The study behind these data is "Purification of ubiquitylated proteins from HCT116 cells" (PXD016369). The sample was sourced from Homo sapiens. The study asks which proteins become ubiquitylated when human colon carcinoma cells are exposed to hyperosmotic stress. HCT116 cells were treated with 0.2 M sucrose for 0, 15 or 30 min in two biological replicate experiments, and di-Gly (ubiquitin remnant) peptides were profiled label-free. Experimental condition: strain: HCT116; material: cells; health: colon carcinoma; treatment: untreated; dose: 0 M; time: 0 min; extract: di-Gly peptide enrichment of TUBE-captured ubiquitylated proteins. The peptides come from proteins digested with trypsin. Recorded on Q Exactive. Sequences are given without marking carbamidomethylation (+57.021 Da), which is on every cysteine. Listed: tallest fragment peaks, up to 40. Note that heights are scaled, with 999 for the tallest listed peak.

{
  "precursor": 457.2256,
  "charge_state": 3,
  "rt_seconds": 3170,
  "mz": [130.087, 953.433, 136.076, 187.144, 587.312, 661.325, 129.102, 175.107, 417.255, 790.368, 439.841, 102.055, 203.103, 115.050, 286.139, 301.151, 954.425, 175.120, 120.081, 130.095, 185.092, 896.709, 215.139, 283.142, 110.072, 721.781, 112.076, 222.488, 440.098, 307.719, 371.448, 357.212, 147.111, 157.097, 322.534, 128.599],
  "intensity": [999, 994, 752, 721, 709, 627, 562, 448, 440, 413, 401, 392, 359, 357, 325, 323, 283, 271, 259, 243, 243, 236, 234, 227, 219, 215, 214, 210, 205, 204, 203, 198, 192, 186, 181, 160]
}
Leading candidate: TTTIYEEDK(gg)R (99%)
Calculated monoisotopic mass: 1368.6521 Da
Order not shown by the fragments: T3-I4, E7-D8
Peaks accounted for: 102.055: immonium E, 136.076: immonium Y, 175.107: a2+, 175.120: y1+, 185.092: b2-H2O+, 203.103: b2+, 286.139: b3-H2O+, 417.255: y2+, 661.325: y4+, 790.368: y5+, 953.433: y6+